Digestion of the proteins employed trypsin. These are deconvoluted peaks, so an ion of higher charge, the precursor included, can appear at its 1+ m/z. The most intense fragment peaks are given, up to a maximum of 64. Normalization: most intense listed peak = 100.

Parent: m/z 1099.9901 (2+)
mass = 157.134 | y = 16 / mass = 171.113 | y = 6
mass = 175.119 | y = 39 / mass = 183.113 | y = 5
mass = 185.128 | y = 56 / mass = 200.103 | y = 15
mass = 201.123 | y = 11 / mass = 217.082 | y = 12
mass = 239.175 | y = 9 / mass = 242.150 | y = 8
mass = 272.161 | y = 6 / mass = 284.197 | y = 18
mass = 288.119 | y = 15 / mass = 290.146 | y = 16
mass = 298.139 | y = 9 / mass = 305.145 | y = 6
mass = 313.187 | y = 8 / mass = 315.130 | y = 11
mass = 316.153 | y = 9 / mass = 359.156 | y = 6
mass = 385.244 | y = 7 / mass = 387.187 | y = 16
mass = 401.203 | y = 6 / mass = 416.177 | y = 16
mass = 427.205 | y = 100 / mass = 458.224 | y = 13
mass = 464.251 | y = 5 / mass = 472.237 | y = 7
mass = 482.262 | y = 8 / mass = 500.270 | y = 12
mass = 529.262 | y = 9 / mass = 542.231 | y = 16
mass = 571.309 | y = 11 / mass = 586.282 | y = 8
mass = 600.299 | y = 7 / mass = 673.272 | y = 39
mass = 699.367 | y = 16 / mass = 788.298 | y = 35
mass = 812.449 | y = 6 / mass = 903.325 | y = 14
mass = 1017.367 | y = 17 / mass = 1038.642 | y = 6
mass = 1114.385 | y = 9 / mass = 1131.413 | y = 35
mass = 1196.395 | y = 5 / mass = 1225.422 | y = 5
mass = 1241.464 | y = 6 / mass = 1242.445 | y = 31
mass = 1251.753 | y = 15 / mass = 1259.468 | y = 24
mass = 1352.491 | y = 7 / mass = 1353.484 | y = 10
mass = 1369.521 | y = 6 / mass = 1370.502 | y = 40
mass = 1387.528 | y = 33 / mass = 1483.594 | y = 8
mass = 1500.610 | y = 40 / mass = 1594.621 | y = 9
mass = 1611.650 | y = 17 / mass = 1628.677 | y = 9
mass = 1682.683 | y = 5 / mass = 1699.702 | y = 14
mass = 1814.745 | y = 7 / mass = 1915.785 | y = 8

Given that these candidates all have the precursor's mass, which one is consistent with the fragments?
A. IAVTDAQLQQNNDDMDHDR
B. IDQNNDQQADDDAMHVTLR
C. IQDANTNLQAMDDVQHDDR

A, IAVTDAQLQQNNDDMDHDR.

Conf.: firm
Ions assigned: a2 157.134 | int. AV 171.113 | y1 175.119 | int. VT-H2O 183.113 | b2 185.128 | int. AQ 200.103 | int. VT 201.123 | int. TD 217.082 | int. QL 242.150 | int. AVT 272.161 | b3 284.197 | int. TDA 288.119 | y2 290.146 | int. VTD-H2O 298.139 | int. AQL 313.187 | int. DAQ 315.130 | int. VTD 316.153 | b4 385.244 | int. AVTD 387.187 | int. TDAQ 416.177 | y3 427.205 | b5-H2O 482.262 | b5 500.270 | y4 542.231 | b6 571.309 | y5 673.272 | b7 699.367 | y6 788.298 | b8 812.449 | y7 903.325 | y8 1017.367 | y9-NH3 1114.385 | y9 1131.413 | y10-H2O 1241.464 | y10-NH3 1242.445 | y10 1259.468 | y11-H2O 1369.521 | y11-NH3 1370.502 | y11 1387.528 | y12-NH3 1483.594 | y12 1500.610 | y13-NH3 1611.650 | y13 1628.677 | y14-NH3 1682.683 | y14 1699.702 | y15 1814.745 | y16 1915.785